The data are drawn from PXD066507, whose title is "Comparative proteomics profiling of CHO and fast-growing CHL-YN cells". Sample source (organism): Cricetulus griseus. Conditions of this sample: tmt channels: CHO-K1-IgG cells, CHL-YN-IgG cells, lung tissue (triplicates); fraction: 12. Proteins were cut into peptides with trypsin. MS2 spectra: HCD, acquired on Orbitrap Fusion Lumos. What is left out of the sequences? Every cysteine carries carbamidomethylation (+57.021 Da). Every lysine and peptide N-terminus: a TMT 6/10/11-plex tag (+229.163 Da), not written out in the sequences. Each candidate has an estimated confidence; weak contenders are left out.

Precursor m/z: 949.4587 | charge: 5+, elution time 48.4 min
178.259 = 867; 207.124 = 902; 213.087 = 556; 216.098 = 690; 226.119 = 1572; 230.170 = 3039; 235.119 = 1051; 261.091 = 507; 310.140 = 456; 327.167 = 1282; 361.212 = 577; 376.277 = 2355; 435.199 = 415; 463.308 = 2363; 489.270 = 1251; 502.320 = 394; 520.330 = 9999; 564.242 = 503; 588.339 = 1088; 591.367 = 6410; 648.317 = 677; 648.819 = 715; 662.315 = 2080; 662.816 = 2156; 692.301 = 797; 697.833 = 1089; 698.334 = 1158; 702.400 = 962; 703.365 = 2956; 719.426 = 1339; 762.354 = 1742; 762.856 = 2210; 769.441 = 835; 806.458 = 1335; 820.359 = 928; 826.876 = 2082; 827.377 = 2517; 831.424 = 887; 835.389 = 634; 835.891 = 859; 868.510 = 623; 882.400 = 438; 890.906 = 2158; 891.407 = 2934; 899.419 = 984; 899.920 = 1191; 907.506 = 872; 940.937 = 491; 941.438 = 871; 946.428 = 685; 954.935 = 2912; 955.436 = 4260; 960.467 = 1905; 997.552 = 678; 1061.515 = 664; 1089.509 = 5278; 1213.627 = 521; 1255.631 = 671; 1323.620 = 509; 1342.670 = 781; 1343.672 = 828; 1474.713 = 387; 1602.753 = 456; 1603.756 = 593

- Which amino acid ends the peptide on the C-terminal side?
  K = lysine.

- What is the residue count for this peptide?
  It has 36 residues.

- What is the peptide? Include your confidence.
  MQVDQEEPHAEEQQPQTPAENKVESEEMETSQAGSK
Probability: 99%
Competing matches: none in contention

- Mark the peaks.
  520.33  y3
591.37  y4
1089.51  b7
955.44  b14++ iso1
230.17  tag ion
703.37  b4
891.41  b13++ iso1
954.94  b14++
827.38  b12++ iso1
463.31  y2
376.28  y1
762.86  b11++ iso1
890.91  b13++
662.82  b9++ iso1
826.88  b12++
662.32  b9++
960.47  b6
762.35  b11++
226.12  internal QP
719.43  y5
806.46  y6
327.17  internal PQT
489.27  b2
698.33  b10++ iso1
697.83  b10++
588.34  b3
235.12  internal PH
702.40  y5-NH3
207.12  internal PH-CO
831.42  b5
907.51  y7
769.44  internal PAENK
692.30  internal PHAEEQ
648.82  y10++
216.10  internal SQ
946.43  b14-NH3++
1061.52  a7
868.51  internal PAENKV
361.21  b1
1323.62  b9
261.09  internal EM
564.24  internal PHAEE
882.40  b13-NH3++
435.20  internal EPHA
502.32  y3-H2O